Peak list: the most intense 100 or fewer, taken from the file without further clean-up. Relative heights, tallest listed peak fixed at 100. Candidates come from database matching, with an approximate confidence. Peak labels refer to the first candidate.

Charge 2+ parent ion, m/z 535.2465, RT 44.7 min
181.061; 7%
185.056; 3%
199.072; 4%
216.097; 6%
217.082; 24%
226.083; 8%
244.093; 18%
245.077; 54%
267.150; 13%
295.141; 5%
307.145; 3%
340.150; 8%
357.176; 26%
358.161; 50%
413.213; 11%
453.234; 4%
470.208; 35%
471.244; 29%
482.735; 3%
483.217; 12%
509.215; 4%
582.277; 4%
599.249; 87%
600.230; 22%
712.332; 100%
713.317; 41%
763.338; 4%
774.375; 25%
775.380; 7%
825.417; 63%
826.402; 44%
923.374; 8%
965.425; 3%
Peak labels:
- y2 +C[Carbamidomethyl]K, 307.145
- y3 +Y, 470.208
- y4 +E, 599.249
- y5 +L, 712.332
- y6 +L, 825.417
- y6++, 413.213
- b2 +N[Deamidated]E, 245.077
- b3 +L, 358.161
- b4 +L, 471.244
- b7 +EYC[Carbamidomethyl], 923.374
- b3-H2O, 340.150
- b4-H2O, 453.234
- b5-H2O, 582.277
- a2, 217.082
Rank 1: N[Deamidated]ELLEYC[Carbamidomethyl]K
Posterior probability: 0.98
PTMs: deamidation on N1 and carbamidomethylation on C7; Chemical formula: C46H72N10O17S; Calculated mass: 1068.4798 Da; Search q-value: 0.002; Organism: Plasmodium falciparum; Neutral mass: 1068.478 Da; Residues the ladder does not order: N1-E2

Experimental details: Taxonomy: Plasmodium falciparum 3D7. The study examines how the malaria parasite egress protease SERA6 is activated at egress. Internally HA-tagged SERA6 (SERA6-mTAP) was immunoprecipitated from schizonts sampled over the course of egress. Coomassie-stained gel bands were analysed by peptide mapping to define the processed SERA6 species and co-purifying proteins. Recorded for this sample: material: schizonts (in human erythrocytes); extract: anti-HA immunoprecipitate, SDS-PAGE gel band; fraction: gel band A. Cleaved with trypsin. Recorded with CID fragmentation (instrument: Orbitrap Fusion Lumos).